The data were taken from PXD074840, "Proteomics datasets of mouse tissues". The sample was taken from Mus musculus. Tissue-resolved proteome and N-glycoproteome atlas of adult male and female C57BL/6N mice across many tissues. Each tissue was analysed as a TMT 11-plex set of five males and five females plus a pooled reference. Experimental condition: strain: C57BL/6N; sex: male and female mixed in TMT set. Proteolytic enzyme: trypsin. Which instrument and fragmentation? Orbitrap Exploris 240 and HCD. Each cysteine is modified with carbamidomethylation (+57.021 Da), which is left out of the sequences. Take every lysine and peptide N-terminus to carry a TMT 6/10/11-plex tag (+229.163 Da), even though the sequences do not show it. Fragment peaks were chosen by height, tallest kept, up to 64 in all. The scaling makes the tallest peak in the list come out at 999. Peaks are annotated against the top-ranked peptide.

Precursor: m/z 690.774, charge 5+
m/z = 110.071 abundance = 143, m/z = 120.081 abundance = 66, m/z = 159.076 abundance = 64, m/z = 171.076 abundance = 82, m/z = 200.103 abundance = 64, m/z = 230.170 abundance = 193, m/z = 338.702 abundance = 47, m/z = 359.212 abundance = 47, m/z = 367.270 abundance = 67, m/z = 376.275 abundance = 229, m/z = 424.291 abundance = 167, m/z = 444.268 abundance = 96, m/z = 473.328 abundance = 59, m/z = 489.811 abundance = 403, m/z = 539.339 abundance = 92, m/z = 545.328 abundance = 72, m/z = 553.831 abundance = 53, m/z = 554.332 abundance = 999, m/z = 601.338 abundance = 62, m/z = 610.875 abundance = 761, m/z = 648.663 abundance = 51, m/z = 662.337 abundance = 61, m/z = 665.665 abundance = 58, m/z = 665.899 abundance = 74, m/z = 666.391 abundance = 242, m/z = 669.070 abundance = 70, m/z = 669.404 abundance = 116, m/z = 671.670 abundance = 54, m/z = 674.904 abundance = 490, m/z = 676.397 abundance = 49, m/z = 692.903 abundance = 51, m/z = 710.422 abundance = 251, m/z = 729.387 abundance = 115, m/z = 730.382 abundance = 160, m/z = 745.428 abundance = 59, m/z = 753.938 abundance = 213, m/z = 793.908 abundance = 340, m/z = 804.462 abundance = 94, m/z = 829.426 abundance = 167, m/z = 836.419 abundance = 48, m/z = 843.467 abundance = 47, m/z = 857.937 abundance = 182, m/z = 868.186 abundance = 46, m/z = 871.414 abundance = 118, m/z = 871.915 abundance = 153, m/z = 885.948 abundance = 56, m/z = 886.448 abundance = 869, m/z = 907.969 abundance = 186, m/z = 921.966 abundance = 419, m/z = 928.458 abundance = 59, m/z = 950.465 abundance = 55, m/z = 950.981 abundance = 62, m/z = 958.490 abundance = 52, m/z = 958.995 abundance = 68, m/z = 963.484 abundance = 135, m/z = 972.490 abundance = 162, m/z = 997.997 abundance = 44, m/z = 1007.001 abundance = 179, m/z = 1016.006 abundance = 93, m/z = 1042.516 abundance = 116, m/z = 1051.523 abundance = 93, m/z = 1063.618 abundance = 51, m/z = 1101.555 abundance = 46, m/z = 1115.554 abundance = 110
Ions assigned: 159.076 [int SA], 200.103 [int AQ], 230.170 [cleaved tag], 359.212 [b1], 367.270 [y2++], 376.275 [y1], 424.291 [y3++], 489.811 [y4++], 545.328 [y5-H2O++], 554.332 [y5++], 601.338 [b3], 610.875 [y6++], 665.899 [y7-H2O++], 666.391 [y7-NH3++], 674.904 [y7++], 710.422 [y8++], 729.387 [b10++], 730.382 [b4], 745.428 [y9-NH3++], 753.938 [y9++], 793.908 [b11++], 804.462 [y10++], 829.426 [b12++], 843.467 [b5], 857.937 [b13++], 886.448 [b14++], 921.966 [b15++], 963.484 [b16-H2O++], 972.490 [b16++], 1007.001 [b17-H2O++], 1016.006 [b17++], 1042.516 [b18-H2O++], 1051.523 [b18++], 1115.554 [b19++]
ID: ELEEISERLEEAGGATSAQIEMNKK (99%)
Calculated monoisotopic mass: 3448.8328 Da
Matched intensity: 78%
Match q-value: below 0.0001
Neutral mass: 3448.834 Da
Residues whose order the peaks leave open: L2-E3, S6-E10